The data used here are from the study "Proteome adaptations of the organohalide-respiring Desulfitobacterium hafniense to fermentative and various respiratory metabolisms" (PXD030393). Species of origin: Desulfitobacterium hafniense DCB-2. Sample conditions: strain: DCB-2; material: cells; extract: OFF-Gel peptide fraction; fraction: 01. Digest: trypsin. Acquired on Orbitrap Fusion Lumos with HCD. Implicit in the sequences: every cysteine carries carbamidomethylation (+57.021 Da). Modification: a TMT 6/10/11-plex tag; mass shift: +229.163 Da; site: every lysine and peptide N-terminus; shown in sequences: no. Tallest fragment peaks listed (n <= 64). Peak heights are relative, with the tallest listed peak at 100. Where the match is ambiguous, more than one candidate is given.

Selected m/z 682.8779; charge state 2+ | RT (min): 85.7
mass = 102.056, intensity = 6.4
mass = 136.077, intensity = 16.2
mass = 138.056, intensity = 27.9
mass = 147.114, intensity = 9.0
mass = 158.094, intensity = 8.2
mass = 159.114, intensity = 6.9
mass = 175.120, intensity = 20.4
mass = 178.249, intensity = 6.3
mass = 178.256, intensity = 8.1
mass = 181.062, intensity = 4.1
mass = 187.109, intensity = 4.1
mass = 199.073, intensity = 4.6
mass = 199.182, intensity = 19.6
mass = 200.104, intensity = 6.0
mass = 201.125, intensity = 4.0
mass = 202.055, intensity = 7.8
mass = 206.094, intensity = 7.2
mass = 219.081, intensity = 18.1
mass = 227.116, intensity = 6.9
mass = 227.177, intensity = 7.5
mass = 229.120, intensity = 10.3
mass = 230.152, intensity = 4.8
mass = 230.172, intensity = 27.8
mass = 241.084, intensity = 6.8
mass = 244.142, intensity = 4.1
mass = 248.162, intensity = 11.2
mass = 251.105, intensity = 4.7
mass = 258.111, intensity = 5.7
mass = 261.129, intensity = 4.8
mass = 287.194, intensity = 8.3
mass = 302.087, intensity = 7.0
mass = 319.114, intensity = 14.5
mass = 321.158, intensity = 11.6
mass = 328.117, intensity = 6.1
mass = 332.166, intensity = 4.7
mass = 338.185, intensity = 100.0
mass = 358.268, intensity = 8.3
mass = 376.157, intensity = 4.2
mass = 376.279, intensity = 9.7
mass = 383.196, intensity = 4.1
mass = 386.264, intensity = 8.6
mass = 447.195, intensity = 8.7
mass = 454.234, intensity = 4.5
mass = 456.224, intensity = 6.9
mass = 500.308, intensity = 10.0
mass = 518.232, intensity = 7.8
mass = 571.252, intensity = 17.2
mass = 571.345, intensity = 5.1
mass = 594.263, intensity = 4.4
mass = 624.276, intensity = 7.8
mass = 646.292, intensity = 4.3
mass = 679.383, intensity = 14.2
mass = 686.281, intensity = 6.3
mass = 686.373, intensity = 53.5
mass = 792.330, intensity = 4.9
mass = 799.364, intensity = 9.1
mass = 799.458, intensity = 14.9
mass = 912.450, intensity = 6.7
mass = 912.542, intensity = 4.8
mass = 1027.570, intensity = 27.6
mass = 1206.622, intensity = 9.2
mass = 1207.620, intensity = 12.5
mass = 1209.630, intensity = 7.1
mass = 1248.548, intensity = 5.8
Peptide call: GVNADLLDYR (secure)
PTMs: only the fixed ones
Formula: C57[13C]4H98N15[15N]O19
Mass error: +8.3 ppm
Measured neutral mass: 1363.741 Da
Peak identities:
- 338.185: y2
- 686.373: b5
- 230.172: whole tag
- 1027.570: b8
- 175.120: y1
- 199.182: LL-CO internal
- 136.077: immonium Y
- 799.458: b6
- 679.383: y5
- 321.158: y2-NH3
- 229.120: DL internal
- 500.308: b3
- 386.264: b2
- 358.268: a2
- 287.194: b1
- 158.094: y1-NH3
- 227.177: LL internal
- 571.345: b4
- 912.542: b7
- 201.125: DL-CO internal